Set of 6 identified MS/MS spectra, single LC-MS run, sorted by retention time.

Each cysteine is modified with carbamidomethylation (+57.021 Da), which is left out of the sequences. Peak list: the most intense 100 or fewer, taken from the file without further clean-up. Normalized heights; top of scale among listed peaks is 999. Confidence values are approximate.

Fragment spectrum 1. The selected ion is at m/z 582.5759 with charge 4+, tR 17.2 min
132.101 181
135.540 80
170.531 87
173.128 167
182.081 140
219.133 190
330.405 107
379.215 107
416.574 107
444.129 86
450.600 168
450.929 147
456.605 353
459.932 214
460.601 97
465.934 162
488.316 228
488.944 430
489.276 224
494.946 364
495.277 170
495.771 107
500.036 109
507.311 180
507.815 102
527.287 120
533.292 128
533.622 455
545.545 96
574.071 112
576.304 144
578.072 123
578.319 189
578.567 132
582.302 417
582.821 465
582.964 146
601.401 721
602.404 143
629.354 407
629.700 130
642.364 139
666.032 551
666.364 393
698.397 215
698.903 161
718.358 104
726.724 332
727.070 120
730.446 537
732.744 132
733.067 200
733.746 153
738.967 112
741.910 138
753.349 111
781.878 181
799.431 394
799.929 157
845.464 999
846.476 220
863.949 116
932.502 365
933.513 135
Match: ETRLKEKKPGDLSDELRISL
P(correct): 98%
Modifications: none
Precursor mass error: -4.8 ppm
Source protein: Splicing factor 3B subunit 2 (Sf3b2, Q3UJB0)
Residues: 581-600
Peak labels:
845.46: y7
601.40: y5
666.03: b17+++
730.45: y6
799.43: b14++
666.36: b17+++ iso1
932.50: y8
494.95: b13+++
488.32: y4
698.40: b12++
219.13: y2
578.32: parent-NH3++++
132.10: y1
507.31: b8++
495.28: b13+++ iso1
465.93: b12+++
698.90: b12++ iso1
799.93: b14++ iso1
576.30: b15+++
602.40: y5 iso1
741.91: b13++
933.51: y8 iso1
732.74: b19+++
578.57: parent-NH3++++ iso1
533.29: b14+++
578.07: parent-H2O++++
863.95: b15++
379.22: b6++
507.82: b8++ iso1

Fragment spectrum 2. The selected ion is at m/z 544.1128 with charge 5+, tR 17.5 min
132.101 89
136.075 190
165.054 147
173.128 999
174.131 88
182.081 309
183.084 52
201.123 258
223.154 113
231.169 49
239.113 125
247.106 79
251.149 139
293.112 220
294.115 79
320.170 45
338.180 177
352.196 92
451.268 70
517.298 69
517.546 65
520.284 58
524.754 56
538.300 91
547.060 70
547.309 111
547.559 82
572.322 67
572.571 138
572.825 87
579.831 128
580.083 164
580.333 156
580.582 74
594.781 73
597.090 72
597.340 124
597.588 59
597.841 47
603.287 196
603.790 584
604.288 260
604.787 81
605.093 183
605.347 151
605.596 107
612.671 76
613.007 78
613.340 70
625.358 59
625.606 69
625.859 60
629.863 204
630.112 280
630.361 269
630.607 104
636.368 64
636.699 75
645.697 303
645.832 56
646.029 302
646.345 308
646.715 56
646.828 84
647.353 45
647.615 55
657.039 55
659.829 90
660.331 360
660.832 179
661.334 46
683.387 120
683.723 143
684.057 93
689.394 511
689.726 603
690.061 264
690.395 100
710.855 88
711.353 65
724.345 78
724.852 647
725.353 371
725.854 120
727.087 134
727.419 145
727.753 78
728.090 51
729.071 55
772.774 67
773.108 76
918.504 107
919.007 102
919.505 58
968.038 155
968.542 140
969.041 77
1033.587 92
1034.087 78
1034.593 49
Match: SLVTHIPAGARDIQIVERKKSADVL
P(correct): 90%
Modifications: none
Precursor mass error: -4.4 ppm
Source protein: ADAMTS-like protein 2 (Adamtsl2, Q7TSK7)
Residues: 230-254
Peak labels:
173.13: a2
689.73: y19+++ iso1
689.39: y19+++
690.06: y19+++ iso2
201.12: b2
338.18: internal VTH
727.42: y20+++ iso1
727.09: y20+++
690.40: y19+++ iso3
1033.59: y19++
352.20: internal THI
538.30: b5
132.10: y1
174.13: a2 iso1
1034.09: y19++ iso1
727.75: y20+++ iso2
773.11: y21+++ iso1
451.27: internal LVTH
772.77: y21+++
520.28: b5-H2O
657.04: y18+++
728.09: y20+++ iso3
1034.59: y19++ iso2
231.17: y2
320.17: internal VTH-H2O

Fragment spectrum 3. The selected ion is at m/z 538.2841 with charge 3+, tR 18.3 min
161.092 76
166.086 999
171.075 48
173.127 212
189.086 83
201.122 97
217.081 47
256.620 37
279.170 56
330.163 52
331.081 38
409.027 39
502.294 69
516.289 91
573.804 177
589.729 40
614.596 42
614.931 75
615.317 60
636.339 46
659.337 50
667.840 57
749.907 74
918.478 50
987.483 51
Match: STKGKSLESLDTSLF
P(correct): 99%
Modifications: none
Precursor mass error: -3.2 ppm
Source protein: Splicing factor 3A subunit 3 (Sf3a3, Q9D554)
Residues: 287-301
Peak labels:
166.09: y1
173.13: internal SL-CO
573.80: b11++
201.12: internal SL
516.29: b10++
189.09: b2
161.09: a2
502.29: b5
615.32: b12-H2O++
667.84: b13++
279.17: y2
330.16: internal SLE
659.34: b13-NH3++
918.48: b9
171.08: b2-H2O
217.08: internal ES

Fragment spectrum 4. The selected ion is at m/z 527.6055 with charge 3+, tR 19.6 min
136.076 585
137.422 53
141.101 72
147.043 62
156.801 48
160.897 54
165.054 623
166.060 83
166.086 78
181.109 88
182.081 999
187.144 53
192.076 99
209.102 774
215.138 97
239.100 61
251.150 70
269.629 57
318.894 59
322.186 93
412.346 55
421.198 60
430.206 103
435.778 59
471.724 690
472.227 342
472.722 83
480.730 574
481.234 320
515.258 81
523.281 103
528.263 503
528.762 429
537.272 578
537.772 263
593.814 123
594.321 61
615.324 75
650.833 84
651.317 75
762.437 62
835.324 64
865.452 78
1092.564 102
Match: AHIDGDHLTLLNVY
P(correct): 99%
Modifications: none
Precursor mass error: -3.0 ppm
Source protein: ATP-dependent RNA helicase DHX15 (Dhx15, O35286)
Residues: 618-631
Peak labels:
182.08: y1
209.10: b2
471.72: b9-H2O++
136.08: immonium Y
537.27: b10++
480.73: b9++
472.23: b9-H2O++ iso1
481.23: b9++ iso1
537.77: b10++ iso1
593.81: b11++
430.21: b8++
215.14: internal LT
322.19: b3
181.11: a2
650.83: b12++
251.15: internal HI
594.32: b11++ iso1
421.20: b8-H2O++
187.14: internal LT-CO

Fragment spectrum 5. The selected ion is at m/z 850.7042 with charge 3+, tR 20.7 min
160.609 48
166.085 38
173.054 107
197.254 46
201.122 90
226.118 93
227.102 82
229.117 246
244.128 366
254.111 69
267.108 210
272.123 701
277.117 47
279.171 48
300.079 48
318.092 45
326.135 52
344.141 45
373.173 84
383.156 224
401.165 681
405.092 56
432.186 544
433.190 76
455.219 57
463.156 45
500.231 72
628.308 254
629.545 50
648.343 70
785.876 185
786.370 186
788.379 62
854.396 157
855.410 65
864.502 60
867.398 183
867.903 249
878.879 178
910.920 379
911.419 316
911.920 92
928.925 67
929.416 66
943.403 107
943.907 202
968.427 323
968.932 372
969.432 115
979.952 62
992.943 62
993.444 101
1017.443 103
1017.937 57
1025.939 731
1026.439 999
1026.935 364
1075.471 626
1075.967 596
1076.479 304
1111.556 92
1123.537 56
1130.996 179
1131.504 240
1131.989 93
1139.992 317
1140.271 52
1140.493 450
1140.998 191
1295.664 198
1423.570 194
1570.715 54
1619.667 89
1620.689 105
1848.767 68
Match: DGVEVDDSYCDALTRPEPVHEF
P(correct): 99%
Modifications: only the fixed ones
Precursor mass error: -4.3 ppm
Source protein: ADAMTS-like protein 2 (Adamtsl2, Q7TSK7)
Residues: 601-622
Peak labels:
1026.44: y17++ iso1
1025.94: y17++
272.12: b3
401.17: b4
1075.47: y18++
1075.97: y18++ iso1
432.19: y3
1140.49: y19++ iso1
910.92: y15++
968.93: y16++ iso1
244.13: a3
1026.94: y17++ iso2
968.43: y16++
1139.99: y19++
911.42: y15++ iso1
628.31: y5
867.90: y14++ iso1
229.12: internal VE
1131.50: y19-H2O++ iso1
383.16: b4-H2O
267.11: internal HE
1295.66: y11
1141.00: y19++ iso2
785.88: y13++
867.40: y14++
1131.00: y19-H2O++
854.40: y7
969.43: y16++ iso2
173.05: b2
1017.44: y17-NH3++
911.92: y15++ iso2
1111.56: y9
201.12: internal VE-CO
227.10: internal PE
433.19: y3 iso1
500.23: b5
648.34: y11++
254.11: b3-H2O
1017.94: y17-NH3++ iso1
1570.72: y13
326.14: internal EVD-H2O
300.08: internal DDS-H2O
277.12: y2-H2O
318.09: internal DDS
344.14: internal EVD
166.09: y1

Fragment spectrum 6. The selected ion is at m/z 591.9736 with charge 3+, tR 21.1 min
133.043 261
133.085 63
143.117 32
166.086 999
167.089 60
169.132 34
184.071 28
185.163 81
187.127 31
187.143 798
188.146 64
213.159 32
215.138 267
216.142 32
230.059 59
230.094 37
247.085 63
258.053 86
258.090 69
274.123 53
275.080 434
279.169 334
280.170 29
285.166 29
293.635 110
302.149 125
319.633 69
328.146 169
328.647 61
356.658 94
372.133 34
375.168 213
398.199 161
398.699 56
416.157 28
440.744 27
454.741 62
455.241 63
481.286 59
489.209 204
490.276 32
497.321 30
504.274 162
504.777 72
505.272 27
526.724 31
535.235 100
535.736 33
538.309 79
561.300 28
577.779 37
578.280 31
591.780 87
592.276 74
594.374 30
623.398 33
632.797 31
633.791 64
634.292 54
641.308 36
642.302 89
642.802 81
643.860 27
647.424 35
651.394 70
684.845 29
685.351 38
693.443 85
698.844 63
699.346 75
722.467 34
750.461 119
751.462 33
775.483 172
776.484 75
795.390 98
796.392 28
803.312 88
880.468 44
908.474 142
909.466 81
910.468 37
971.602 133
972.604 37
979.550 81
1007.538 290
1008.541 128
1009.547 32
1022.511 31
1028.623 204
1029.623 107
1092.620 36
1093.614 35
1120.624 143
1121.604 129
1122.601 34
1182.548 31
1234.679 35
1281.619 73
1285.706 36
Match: TICNPCGPVQRIVIF
P(correct): 99%
Modifications: only the fixed ones
Precursor mass error: -4.3 ppm
Source protein: Heterogeneous nuclear ribonucleoprotein L (Hnrnpl, Q8R081)
Residues: 210-224
Peak labels:
166.09: y1
187.14: a2
275.08: internal CN
279.17: y2
215.14: b2
133.04: immonium C(cam)
375.17: b3
489.21: b4
1028.62: y9
775.48: y6
971.60: y8
1029.62: y9 iso1
642.30: b11++
803.31: b7
693.44: internal PVQRIV
185.16: internal IV-CO
642.80: b11++ iso1
776.48: y6 iso1
699.35: b12++ iso1
258.09: internal PC
633.79: b11-NH3++
188.15: a2 iso1
247.09: internal CN-CO
698.84: b12++
167.09: y1 iso1
481.29: internal PVQR
634.29: b11-NH3++ iso1
274.12: internal IC
230.09: internal PC-CO
972.60: y8 iso1
1285.71: y11
647.42: y5
372.13: internal CNP
213.16: internal IV
216.14: b2 iso1
594.37: internal PVQRI
497.32: internal VQRI
285.17: internal QR
280.17: y2 iso1

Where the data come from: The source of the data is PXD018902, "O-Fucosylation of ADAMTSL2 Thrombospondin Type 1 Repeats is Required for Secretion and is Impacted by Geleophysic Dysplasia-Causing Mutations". Derived from Mus musculus. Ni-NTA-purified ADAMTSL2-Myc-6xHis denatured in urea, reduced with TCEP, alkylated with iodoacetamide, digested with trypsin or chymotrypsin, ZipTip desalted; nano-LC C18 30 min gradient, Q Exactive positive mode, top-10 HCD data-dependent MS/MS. The sample: strain: HEK293T (expression host); material: purified recombinant ADAMTSL2-Myc-6xHis protein. Protease used: chymotrypsin. Spectra were acquired by HCD fragmentation; the instrument was Q Exactive.